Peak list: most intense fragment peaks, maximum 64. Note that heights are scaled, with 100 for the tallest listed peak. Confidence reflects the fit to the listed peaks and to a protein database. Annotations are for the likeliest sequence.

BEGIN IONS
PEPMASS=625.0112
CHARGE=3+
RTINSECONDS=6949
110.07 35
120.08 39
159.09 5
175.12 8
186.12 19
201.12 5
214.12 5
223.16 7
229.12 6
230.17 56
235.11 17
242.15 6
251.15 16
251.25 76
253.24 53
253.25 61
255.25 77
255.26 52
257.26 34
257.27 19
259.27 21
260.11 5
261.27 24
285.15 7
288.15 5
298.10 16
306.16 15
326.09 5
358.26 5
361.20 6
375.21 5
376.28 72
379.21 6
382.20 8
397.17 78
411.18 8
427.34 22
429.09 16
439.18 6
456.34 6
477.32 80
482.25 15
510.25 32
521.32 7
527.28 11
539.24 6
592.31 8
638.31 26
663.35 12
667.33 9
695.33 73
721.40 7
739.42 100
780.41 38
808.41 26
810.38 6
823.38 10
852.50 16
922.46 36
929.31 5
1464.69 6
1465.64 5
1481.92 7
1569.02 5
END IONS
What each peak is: {"110.07": "imm(H)", "120.08": "imm(F)", "186.12": "int(NV-CO)", "201.12": "int(ID-CO)", "214.12": "int(NV)", "223.16": "int(HL-CO)", "229.12": "int(ID)", "230.17": "tag ion", "242.15": "int(LQ)", "251.15": "int(HL)", "260.11": "b2", "285.15": "int(GIN)", "298.10": "int(C[Carbamidomethyl]H)", "358.26": "y1-H2O", "376.28": "y1", "379.21": "int(HLQ)", "397.17": "b3", "411.18": "int(C[Carbamidomethyl]HL)", "477.32": "y2", "482.25": "a4", "510.25": "b4", "539.24": "int(C[Carbamidomethyl]HLQ)", "638.31": "b5", "667.33": "a6", "695.33": "b6", "721.40": "y4-H2O", "739.42": "y4", "780.41": "a7", "808.41": "b7", "852.50": "y5", "922.46": "b8"}
Assignment: VC[Carbamidomethyl]HLQGINVIDFTK[TMT6plex] - near certain
Modified residues: carbamidomethylation on C2 and a TMT 6/10/11-plex tag on K14
Formula: C81[13C]4H138N21[15N]O23S
Calculated monoisotopic mass: 1872.0130 Da
Intensity explained: 58%
Source protein: Myosin, heavy chain 11a, smooth muscle (A0A3Q2CT38)
Residues: 378-391
Organism: Cyprinodon variegatus
Neutral mass: 1872.012 Da
Residues the ladder does not order: V1-C2, D11-F12

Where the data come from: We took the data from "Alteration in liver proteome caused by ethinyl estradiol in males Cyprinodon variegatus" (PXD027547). Sample species: Cyprinodon variegatus. The study asks how the synthetic estrogen ethinyl estradiol changes the liver proteome of adult male sheepshead minnow. Fish were exposed to 100 ng/L ethinyl estradiol or a DMSO solvent control for 7 days. Five pools per treatment, each of three fish, were labelled in one TMT10-plex set and split into 8 fractions. Recorded for this sample: run type: fraction series; material: liver; sex: male; TMT mix: 5 ethinyl estradiol 100 ng/L pools and 5 solvent control (DMSO) pools; time: 7 days exposure. The proteins were cleaved with trypsin. Instrument | LTQ Orbitrap Elite.